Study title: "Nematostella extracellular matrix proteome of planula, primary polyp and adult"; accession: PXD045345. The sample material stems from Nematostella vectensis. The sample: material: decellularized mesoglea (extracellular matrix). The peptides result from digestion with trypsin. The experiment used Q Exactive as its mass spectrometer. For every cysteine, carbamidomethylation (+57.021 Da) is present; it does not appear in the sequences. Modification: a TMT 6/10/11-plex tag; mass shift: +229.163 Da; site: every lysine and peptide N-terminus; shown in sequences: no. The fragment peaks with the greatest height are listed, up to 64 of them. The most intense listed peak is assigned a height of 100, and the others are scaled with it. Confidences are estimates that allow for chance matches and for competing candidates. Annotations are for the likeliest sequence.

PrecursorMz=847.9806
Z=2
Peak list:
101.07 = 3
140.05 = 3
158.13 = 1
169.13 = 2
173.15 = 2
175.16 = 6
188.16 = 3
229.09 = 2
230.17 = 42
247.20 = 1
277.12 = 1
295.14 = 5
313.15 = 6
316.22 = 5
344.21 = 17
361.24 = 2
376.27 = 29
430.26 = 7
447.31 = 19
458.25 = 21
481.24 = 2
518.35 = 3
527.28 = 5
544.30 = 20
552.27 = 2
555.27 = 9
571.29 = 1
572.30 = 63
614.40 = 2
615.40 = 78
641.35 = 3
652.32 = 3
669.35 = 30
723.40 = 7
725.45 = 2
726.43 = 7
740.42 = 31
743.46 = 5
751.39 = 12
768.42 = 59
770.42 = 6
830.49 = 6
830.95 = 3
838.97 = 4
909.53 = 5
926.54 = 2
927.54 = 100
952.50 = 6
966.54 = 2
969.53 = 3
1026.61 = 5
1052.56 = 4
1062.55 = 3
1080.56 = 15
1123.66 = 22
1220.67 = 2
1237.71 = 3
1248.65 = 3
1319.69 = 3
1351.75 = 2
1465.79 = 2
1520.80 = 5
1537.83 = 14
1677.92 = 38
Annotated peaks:
376.27: y1
447.31: y2
518.35: y3
615.40: y4
743.46: y5
830.49: y6
927.54: y7
1026.61: y8
1123.66: y9
1237.71: y10
1351.75: y11
344.21: b1
458.25: b2
572.30: b3
669.35: b4
768.42: b5
952.50: b7
1080.56: b8
1248.65: b10
1319.69: b11
726.43: y5-NH3
909.53: y7-H2O
555.27: b3-NH3
652.32: b4-NH3
751.39: b5-NH3
1062.55: b8-H2O
316.22: a1
430.26: a2
544.30: a3
641.35: a4
740.42: a5
1052.56: a8
838.97: p-H2O 2+
229.09: NN internal
295.14: PSQ-H2O internal
313.15: PSQ internal
481.24: PSQPA internal
552.27: PSQPAA internal
101.07: Imm-Q
230.17: intact tag
Best hit: NNNPVPSQPAAK 0.99
Theoretical neutral mass: 1693.9517 Da | Precursor error: -3.0 ppm | Explained intensity: 85% | Bond coverage: 11 of 11 | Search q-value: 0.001 | Measured neutral mass: 1693.947 Da | Stretches of unproven order: none